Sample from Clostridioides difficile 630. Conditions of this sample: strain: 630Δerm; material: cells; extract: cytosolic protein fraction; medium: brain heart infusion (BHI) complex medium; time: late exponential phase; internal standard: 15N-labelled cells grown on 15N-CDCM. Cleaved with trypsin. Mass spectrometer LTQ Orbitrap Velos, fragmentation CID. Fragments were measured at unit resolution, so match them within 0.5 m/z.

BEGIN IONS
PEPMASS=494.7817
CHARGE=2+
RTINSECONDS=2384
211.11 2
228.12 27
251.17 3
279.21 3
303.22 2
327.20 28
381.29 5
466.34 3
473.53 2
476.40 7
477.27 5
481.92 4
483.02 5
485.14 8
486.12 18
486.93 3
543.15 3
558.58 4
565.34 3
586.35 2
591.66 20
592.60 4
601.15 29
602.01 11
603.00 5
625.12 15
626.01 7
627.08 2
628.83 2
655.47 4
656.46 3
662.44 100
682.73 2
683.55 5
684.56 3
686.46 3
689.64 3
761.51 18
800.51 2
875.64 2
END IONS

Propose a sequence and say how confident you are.
INVPVYGAR
Conf.: 99%

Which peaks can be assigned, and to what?
211.11 (b2-NH3); 228.12 (b2); 303.22 (y3); 327.20 (b3); 381.29 (y7++); 466.34 (y4); 486.12 (precursor-H2O++); 565.34 (y5); 662.44 (y6); 686.46 (b6); 761.51 (y7); 875.64 (y8)

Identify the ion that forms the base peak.
At m/z 662.44: y6, corresponding to the last 6 residues (PVYGAR), charge 1+.